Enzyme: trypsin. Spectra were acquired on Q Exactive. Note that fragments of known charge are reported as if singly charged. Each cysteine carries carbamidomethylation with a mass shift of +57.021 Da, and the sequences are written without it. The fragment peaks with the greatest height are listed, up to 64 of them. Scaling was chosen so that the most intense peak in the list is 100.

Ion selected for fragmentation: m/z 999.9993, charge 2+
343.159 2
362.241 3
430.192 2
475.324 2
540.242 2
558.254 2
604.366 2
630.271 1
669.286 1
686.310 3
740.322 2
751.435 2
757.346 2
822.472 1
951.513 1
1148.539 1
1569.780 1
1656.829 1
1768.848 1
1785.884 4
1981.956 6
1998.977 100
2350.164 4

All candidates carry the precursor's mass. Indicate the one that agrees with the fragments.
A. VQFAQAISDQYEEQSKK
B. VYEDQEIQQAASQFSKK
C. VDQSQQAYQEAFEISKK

Select C (VDQSQQAYQEAFEISKK).

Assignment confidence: secure
Matched peaks: y3 362.241, y4 475.324, y5 604.366, y6 751.435, y7 822.472, y8 951.513, y13 1569.780, y14 1656.829, b3 343.159, b4 430.192, b5 558.254, b6 686.310, b7 757.346, b5-H2O 540.242, b6-NH3 669.286, b7-NH3 740.322, prec 1998.977